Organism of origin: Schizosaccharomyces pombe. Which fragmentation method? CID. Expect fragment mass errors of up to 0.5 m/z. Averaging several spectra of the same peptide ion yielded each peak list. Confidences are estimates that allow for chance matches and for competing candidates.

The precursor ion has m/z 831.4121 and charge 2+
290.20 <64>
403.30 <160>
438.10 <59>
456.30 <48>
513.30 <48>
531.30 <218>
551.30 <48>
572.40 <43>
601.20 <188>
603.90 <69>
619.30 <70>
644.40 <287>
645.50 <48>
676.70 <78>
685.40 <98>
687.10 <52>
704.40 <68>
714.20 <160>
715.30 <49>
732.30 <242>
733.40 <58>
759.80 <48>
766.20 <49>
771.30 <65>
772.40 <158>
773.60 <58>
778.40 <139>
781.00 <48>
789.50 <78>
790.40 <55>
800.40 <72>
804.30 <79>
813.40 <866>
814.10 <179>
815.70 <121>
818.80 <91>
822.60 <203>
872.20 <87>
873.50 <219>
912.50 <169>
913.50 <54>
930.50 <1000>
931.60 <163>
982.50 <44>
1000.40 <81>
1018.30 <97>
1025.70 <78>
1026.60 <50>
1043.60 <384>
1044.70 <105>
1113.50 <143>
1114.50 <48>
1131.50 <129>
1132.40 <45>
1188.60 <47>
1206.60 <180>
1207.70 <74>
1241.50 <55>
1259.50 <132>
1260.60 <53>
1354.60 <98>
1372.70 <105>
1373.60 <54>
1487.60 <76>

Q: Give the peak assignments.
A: y2 290.20, y3 403.30, b3-H2O 438.10, b3 456.30, y4 531.30, b4-H2O 601.20, y10(2+) 603.90, b4 619.30, y5 644.40, y5 isotope 645.50, y11(2+) 685.40, a5 704.40, b5-H2O 714.20, b5 732.30, b5 isotope 733.40, b6-H2O 771.30, y6 772.40, y6 isotope 773.60, b6 789.50, p-H2O(2+) 822.60, y7 873.50, y8-H2O 912.50, y8 930.50, y8 isotope 931.60, b8-H2O 1000.40, y9-H2O 1025.70, y9 1043.60, y9 isotope 1044.70, b9-H2O 1113.50, b9 1131.50, b9 isotope 1132.40, y10-H2O 1188.60, y10 1206.60, y10 isotope 1207.70, b10-H2O 1241.50, b10 1259.50, b10 isotope 1260.60, b11-H2O 1354.60, b11 1372.70, b11 isotope 1373.60, b12 1487.60

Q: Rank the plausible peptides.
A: EYYYLGTQLQLDR
How sure: 0.99

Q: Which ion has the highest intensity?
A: The peak at m/z 930.50 is y8: the last 8 residues (GTQLQLDR), charge 1+.

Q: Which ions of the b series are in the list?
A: b3, b4, b5, b6, b9, b10, b11 and b12.

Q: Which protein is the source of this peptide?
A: 1,3-beta-glucan synthase component bgs4 (bgs4, O74475), residues 1334 to 1346.